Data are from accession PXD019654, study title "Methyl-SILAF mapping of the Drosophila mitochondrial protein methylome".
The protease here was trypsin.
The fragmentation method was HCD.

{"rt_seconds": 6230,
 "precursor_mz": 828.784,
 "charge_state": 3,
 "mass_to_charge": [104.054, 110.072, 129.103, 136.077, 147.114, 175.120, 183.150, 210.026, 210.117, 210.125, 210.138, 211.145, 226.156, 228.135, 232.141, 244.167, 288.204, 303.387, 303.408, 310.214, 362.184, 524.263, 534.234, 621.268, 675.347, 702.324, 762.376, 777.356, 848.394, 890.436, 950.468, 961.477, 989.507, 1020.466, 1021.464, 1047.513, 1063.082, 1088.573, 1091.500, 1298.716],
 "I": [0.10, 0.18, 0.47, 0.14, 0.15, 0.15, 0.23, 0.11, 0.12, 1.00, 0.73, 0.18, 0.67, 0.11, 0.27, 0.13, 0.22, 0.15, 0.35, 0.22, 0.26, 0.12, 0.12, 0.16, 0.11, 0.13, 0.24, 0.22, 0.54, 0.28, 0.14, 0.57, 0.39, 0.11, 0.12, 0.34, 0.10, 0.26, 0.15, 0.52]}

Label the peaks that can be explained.
internal-PK at 226.156, b10 at 961.477, b9 at 848.394, y12 at 1298.716, y9 at 989.507, y8 at 890.436, y2 at 232.141, y10 at 1088.573, b3 at 362.184, y7 at 762.376, internal-LP-CO at 183.150, internal-PIV at 310.214, b8 at 777.356, internal-LP at 211.145, immonium H at 110.072, b6 at 621.268, y1 at 175.120, b7-H2O at 702.324, b5 at 534.234, y6 at 675.347, internal-VQ at 228.135

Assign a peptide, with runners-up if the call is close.
(-17.03)-QLHGDSVGALPKPIVVQSVQTDGR
Match confidence: secure

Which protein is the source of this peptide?
Large ribosomal subunit protein mL37 (CG6547-RA, B3DNM7), residues 322 to 345; number of other genes with the same peptide: 1.

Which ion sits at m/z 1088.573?
m/z 1088.573: y10, the last 10 residues (VVQSVQTDGR), charge 1+.

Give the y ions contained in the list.
y1, y2, y6, y7, y8, y9, y10 and y12.

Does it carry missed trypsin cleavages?
Missed cleavages: none.